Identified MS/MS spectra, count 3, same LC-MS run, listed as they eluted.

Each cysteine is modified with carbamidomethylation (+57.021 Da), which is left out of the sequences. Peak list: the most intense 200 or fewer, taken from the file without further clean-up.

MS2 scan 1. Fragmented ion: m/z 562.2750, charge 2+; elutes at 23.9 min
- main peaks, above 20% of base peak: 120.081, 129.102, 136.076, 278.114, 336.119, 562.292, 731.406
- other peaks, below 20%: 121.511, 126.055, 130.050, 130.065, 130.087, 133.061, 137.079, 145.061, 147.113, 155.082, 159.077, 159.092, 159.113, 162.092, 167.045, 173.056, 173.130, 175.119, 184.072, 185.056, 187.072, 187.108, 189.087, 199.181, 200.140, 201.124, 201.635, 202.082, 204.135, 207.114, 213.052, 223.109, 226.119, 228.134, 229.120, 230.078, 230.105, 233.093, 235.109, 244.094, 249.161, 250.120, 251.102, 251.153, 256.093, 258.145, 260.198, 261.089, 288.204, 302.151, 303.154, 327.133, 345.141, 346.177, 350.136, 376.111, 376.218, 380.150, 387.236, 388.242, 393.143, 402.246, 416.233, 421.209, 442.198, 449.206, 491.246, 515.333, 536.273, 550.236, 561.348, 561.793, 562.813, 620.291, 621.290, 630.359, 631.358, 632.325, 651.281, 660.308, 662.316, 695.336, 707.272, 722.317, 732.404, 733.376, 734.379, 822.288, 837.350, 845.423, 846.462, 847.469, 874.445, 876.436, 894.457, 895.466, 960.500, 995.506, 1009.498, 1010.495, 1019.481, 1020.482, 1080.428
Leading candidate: NDYTDINLR
Chance of being right: 0.99
Lower-ranked matches: n/a
Theoretical neutral mass: 1122.5306 Da | Measured neutral mass: 1122.535 Da
What each peak is: 175.12 is y_1, 288.20 is y_2, 402.25 is y_3, 515.33 is y_4, 630.36 is y_5, 731.41 is y_6, 1009.50 is y_8, 230.08 is b_2, 393.14 is b_3, 213.05 is b_2-NH3, 376.11 is b_3-NH3, 202.08 is a_2, 136.08 is imm(Y), 137.08 is imm(Y) M+1, 631.36 is y_5 M+1, 732.40 is y_6 M+1, 1010.50 is y_8 M+1

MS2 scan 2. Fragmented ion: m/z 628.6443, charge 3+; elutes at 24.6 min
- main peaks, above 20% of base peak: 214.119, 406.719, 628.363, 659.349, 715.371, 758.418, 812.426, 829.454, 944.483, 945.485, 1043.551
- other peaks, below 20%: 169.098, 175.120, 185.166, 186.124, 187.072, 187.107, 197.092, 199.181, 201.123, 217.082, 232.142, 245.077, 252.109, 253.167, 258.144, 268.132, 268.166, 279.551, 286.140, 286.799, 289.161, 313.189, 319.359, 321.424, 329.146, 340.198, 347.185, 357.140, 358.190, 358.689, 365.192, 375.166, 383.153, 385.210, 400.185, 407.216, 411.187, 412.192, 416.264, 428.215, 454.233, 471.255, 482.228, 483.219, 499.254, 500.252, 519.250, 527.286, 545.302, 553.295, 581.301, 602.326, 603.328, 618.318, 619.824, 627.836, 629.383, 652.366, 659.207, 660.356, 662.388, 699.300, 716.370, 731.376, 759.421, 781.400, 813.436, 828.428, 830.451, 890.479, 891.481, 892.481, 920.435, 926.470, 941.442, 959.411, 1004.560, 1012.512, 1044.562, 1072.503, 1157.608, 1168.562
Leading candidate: DEPNKDPYLPPVTENR
Chance of being right: 0.99
Lower-ranked matches: n/a
Theoretical neutral mass: 1882.9061 Da | Measured neutral mass: 1882.911 Da
What each peak is: 175.12 is y_1, 289.16 is y_2, 519.25 is y_4, 618.32 is y_5, 715.37 is y_6, 358.19 is y_6^2, 812.43 is y_7, 406.72 is y_7^2, 245.08 is b_2, 699.30 is b_6, 959.41 is b_8, 1072.50 is b_9, 217.08 is a_2, 358.69 is y_6^2 M+1, 407.22 is y_7^2 M+1, 716.37 is y_6 M+1, 813.44 is y_7 M+1

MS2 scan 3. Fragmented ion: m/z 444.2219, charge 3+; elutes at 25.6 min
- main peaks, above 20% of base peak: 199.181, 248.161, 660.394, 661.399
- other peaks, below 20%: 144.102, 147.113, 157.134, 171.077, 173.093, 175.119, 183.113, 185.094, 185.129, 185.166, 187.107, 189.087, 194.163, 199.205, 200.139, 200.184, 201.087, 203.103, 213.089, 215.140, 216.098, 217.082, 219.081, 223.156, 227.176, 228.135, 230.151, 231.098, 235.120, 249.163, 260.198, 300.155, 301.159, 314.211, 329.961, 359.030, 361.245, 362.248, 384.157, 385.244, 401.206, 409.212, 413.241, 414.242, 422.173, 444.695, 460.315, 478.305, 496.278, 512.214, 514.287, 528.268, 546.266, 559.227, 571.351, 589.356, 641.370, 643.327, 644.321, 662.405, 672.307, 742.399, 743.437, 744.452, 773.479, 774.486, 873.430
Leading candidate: INTEMVPHFDK
Chance of being right: 0.90
Lower-ranked matches: n/a
Theoretical neutral mass: 1329.6387 Da | Measured neutral mass: 1329.644 Da
What each peak is: 147.11 is y_1, 409.21 is y_3, 546.27 is y_4, 643.33 is y_5, 742.40 is y_6, 873.43 is y_7, 228.14 is b_2, 528.27 is y_4-H2O, 200.14 is a_2

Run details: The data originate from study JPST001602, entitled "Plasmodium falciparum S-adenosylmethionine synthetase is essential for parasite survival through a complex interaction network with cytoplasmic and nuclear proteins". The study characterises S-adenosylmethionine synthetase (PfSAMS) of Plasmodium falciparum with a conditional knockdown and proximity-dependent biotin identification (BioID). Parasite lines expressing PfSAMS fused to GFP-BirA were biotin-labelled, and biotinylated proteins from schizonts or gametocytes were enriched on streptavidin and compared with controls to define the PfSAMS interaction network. Sample details: organism: Plasmodium falciparum; strain: NF54; extract: streptavidin pull-down of biotinylated proteins; method: nanoLC-MS/MS Orbitrap Exploris 480 DDA positive mode. Proteins were digested with trypsin. Peptides were fragmented with HCD.